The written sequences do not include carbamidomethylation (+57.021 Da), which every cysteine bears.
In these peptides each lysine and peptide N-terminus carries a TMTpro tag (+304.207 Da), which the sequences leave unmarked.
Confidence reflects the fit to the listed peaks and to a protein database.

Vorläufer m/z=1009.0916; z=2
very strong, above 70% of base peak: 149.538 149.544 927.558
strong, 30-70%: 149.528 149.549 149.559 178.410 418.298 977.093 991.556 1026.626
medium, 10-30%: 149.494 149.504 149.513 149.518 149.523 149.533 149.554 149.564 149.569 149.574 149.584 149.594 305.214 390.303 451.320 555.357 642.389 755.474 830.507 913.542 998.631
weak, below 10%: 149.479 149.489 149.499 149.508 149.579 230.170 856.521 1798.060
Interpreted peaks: tag ion at 305.214, a1 at 390.303, b1 at 418.298, y1 at 451.320, b2 at 555.357, b3 at 642.389, b4 at 755.474, y5-CH4SO at 830.507, b5 at 856.521, b6 at 913.542, y6-CH4SO at 927.558, p-CH4SO++ at 977.093, y6 at 991.556, a7 at 998.631, b7 at 1026.626
Best hit: IHSITGLPPAM(ox)QK [0.99]
Mods: oxidation on M11
Calculated monoisotopic mass: 2016.1687 Da
Share of listed intensity explained: 41%

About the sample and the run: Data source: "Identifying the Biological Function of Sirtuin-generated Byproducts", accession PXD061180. The material is from Homo sapiens. Experimental condition: strain: HCT116; material: cell lysate; extract: soluble fraction after 48-58 °C heat gradient; multiplexed treatments: water control, O-acetyl-ADP-ribose, ADP-ribose, nicotinamide, NAD, AMP (1 mM each). Peptides were produced with trypsin as the protease. Note that the data were acquired on Orbitrap Fusion Lumos with HCD fragmentation.